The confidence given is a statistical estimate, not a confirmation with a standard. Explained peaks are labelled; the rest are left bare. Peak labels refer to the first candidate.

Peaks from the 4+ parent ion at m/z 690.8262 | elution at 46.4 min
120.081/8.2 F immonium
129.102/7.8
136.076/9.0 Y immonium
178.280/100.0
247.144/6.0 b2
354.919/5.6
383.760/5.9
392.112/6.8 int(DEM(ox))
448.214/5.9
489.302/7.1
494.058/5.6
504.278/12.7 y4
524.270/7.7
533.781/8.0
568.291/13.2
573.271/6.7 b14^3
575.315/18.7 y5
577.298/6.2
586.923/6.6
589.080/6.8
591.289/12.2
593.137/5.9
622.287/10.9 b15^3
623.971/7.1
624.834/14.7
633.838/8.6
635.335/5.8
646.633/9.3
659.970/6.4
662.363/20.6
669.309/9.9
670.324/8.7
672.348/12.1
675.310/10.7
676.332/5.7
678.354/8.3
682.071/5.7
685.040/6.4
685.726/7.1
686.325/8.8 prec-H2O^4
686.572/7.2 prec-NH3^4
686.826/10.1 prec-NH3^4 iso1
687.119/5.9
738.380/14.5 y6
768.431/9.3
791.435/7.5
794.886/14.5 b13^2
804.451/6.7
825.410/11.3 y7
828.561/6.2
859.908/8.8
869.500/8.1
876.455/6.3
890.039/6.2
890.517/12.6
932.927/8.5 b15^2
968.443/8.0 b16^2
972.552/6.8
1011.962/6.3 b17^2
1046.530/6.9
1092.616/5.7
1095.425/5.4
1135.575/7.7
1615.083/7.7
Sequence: VFIHKDQYDEVVDEM(ox)ASYAESLR [fairly high]
Chemical formula: C121H182N30O42S
Matched intensity: 26%
Bond coverage: 8 of 22
Source protein: Putative aldehyde dehydrogenase DhaS (dhaS, O34660)
Protein positions: 306-328
Protein's organism: Bacillus subtilis

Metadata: The sample was obtained from Bacillus subtilis subsp. subtilis str. 168. The digest was prepared with trypsin. Spectra from Orbitrap Fusion Lumos.